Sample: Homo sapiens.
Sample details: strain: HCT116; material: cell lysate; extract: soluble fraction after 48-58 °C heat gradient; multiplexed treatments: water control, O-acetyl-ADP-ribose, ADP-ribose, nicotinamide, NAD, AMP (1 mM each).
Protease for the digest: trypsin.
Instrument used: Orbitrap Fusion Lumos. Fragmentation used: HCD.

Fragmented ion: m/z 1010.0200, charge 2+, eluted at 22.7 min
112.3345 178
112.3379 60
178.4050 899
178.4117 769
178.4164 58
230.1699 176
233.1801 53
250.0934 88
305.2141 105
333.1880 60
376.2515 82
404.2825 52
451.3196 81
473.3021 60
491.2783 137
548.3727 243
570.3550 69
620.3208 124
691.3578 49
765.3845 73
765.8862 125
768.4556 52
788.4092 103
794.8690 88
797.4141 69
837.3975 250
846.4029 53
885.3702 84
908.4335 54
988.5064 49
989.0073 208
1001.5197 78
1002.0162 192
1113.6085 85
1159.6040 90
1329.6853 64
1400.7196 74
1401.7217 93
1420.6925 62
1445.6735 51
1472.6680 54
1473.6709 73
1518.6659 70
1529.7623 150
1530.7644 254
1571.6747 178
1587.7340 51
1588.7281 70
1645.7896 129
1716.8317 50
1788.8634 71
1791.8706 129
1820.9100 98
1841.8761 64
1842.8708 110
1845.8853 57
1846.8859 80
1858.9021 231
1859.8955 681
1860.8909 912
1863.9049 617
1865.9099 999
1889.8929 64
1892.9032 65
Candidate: (tmtpro)-ADEASELAC(cam)PTPK(tmtpro) and a sodium ion in place of a proton (+21.982 Da), position not fixed by the fragments [weak]
Measured neutral mass: 2018.025 Da
Interpreted peaks: y1 451.3196, y2 548.3727, b1 376.2515, b2 491.2783, b3 620.3208, b4 691.3578, cleaved tag 305.2141